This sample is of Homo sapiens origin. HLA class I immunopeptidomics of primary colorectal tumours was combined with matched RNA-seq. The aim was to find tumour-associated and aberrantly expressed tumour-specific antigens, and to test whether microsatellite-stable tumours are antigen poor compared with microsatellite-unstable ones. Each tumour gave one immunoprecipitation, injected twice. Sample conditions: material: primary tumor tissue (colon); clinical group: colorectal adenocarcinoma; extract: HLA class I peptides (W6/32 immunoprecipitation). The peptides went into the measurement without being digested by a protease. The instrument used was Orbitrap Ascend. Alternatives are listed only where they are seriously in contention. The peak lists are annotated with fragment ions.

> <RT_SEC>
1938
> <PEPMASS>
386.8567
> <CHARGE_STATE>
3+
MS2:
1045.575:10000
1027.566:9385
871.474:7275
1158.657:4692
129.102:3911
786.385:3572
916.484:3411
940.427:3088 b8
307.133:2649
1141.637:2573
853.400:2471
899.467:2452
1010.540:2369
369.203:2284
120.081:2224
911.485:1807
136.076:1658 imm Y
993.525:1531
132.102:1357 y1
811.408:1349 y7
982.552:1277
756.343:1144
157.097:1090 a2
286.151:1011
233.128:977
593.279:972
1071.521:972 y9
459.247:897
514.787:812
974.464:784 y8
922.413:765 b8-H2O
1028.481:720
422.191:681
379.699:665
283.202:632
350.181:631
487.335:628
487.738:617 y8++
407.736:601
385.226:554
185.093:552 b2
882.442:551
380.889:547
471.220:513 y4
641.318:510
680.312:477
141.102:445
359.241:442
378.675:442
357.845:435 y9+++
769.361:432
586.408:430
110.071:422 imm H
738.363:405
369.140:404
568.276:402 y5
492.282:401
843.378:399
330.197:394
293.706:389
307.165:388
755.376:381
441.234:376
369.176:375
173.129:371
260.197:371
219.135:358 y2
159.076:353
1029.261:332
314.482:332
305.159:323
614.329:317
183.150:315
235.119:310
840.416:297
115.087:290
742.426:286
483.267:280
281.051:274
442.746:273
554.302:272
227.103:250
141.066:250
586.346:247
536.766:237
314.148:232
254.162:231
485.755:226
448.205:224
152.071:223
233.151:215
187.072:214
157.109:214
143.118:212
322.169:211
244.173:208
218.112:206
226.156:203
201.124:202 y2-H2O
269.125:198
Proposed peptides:
1. SPYSRPHDSL (90%)
Monoisotopic mass: 1157.5465 Da
Precursor error: +1.5 ppm
Matched intensity: 14%
Backbone bonds with an ion: 7 of 9
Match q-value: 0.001
Protein: Docking protein 2 (DOK2, O60496)
Protein's organism: Homo sapiens
Precursor neutral mass: 1157.548 Da